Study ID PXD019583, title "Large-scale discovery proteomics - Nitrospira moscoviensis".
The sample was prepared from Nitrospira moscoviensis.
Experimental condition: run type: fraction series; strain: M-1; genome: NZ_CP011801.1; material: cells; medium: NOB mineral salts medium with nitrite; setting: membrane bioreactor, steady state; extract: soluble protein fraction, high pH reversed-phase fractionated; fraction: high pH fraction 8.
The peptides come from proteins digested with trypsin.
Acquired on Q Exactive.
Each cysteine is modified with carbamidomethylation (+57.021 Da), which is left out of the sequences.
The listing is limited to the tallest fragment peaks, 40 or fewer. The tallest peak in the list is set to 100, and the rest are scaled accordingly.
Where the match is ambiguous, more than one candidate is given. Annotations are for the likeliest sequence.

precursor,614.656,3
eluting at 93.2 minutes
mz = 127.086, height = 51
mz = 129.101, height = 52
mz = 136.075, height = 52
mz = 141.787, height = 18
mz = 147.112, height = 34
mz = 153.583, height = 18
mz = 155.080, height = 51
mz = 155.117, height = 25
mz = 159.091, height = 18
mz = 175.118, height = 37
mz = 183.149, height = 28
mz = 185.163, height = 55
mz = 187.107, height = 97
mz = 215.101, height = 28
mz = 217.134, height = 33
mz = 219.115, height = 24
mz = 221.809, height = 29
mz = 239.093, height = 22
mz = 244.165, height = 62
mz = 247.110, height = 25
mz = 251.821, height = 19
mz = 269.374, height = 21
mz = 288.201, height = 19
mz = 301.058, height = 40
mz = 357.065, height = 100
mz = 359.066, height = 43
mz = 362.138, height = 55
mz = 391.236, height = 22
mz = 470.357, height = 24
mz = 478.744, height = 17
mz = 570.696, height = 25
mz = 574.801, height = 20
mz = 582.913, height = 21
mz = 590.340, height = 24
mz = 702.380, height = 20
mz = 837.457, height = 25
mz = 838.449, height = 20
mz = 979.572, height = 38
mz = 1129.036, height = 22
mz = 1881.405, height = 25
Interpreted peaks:
m/z 147.112: y1
m/z 244.165: y2
m/z 391.236: y3
m/z 979.572: y9
m/z 215.101: b2
m/z 362.138: b3
m/z 129.101: y1-H2O
m/z 187.107: a2
Ranking:
1) DVM[Oxidation]VGPFTGPLAHLFPK, fairly high, 90%
Chemical formula: C87H132N20O22S | Theoretical neutral mass: 1840.9546 Da | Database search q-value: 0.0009 | Protein match: Uncharacterized protein (NITMOv2_1108, A0A0K2G9K5) | Species: Nitrospira moscoviensis | Measured neutral mass: 1840.946 Da | Stretches of unproven order: D1-V2, V4-T8, G9-L14